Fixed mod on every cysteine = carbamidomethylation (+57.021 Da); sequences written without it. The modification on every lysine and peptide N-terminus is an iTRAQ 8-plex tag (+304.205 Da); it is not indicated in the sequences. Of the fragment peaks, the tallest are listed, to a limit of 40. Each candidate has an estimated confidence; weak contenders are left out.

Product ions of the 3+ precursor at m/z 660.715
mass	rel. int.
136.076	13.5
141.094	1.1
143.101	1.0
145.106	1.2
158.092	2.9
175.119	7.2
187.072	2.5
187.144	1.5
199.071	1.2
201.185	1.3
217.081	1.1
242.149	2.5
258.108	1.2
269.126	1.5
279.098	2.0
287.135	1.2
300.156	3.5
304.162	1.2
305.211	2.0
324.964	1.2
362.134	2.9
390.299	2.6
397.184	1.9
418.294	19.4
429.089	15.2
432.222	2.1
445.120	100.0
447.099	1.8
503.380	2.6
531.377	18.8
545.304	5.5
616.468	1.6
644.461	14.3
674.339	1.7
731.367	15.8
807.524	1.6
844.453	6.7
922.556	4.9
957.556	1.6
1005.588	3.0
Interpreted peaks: y1 175.119, y2 304.162, y3 432.222, y4 545.304, y5 674.339, y6 731.367, y7 844.453, y8 957.556, b1 418.294, b2 531.377, b3 644.461, b4 807.524, b5 922.556, y1-NH3 158.092, y2-NH3 287.135, b6-H2O 1005.588, a1 390.299, a2 503.380, a3 616.468, internal GE 187.072, internal DT-H2O 199.071, internal DT 217.081, internal LQ 242.149, internal QE 258.108, internal YD 279.098, internal LGE 300.156, imm. Y 136.076, intact tag 305.211
Sequence: LLLYDTLLGELQER, very strong
Modified residues: only the fixed ones
Elemental formula: C83[13C]7H150N21[15N]O27
Explained intensity: 52%
Bond coverage: 13 of 13
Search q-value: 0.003
Neutral mass: 1979.123 Da
Residues whose order the peaks leave open: none

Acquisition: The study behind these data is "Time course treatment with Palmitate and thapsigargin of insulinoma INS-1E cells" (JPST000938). The material is from Rattus rattus. Sample details: material: INS-1E insulinoma cells; strain: INS-1E. The proteins underwent trypsin digestion. Data were collected with HCD fragmentation on LTQ Orbitrap Velos.